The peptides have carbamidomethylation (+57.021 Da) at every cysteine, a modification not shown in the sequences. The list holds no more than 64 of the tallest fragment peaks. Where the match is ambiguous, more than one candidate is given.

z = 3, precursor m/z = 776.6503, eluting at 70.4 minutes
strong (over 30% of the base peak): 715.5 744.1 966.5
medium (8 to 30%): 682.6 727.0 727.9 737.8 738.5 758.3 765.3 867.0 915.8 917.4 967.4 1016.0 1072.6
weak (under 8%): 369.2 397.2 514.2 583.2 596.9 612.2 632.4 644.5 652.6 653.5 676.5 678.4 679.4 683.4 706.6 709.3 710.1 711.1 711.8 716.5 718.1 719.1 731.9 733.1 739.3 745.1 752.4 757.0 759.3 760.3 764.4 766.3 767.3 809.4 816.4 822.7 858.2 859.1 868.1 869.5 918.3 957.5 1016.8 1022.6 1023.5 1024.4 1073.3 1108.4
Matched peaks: 709.3 y5, 765.3 y13++, 915.8 y16++, 966.5 y17++, 1016.0 y18++, 1072.6 y19++, 715.5 y19+++, 397.2 b4, 809.4 y15-H3PO4++, 867.0 y16-H3PO4++, 917.4 y17-H3PO4++, 1023.5 y19-H3PO4++, 744.1 parent-H3PO4+++
Suggested sequence: LALVTDADSVAS[Phospho]AMHGDS[Phospho]HDR
Confidence: fair
Alternative assignments: LALVTDADS[Phospho]VASAMHGDS[Phospho]HDR, speculative; LALVTDADS[Phospho]VAS[Phospho]AMHGDSHDR, speculative
Taxon: Mus musculus
Observed mass: 2326.929 Da

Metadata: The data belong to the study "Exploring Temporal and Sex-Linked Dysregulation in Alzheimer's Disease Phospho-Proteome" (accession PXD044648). Organism(s): Mus musculus. The digestion used trypsin. The instrument was LTQ Orbitrap Elite, and the fragmentation method was CID. Low-resolution MS/MS; allow 0.5 m/z on fragment masses.